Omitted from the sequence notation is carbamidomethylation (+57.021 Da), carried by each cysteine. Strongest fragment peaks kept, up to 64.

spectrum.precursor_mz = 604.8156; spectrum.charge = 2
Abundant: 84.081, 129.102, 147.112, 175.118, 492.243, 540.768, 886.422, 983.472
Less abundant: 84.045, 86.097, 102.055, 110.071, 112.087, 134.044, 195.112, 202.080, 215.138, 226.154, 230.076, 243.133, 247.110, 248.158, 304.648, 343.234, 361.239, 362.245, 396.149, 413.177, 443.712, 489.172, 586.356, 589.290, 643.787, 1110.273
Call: KPPPAEPTSER [99%]
Mods: none; Elemental formula: C52H85N15O18; Calculated mass: 1207.6197 Da; Share of listed intensity explained: 55%; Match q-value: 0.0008; Neutral mass: 1207.617 Da; Residues whose order the peaks leave open: P4-E6, T8-E10
Peaks accounted for: 175.12 is y1; 492.24 is y4; 589.29 is y5; 886.42 is y8; 443.71 is y8^2; 983.47 is y9; 540.77 is y10^2; 226.15 is b2; 195.11 is int PP; 84.05 is imm. E-18; 84.08 is imm. K-17; 102.06 is imm. E; 112.09 is imm. R-17

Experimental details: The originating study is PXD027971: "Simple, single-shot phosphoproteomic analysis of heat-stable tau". Species listed for the study: Macaca mulatta and Rattus norvegicus. Peptides were generated by digestion with trypsin. Acquisition instrument: Q Exactive.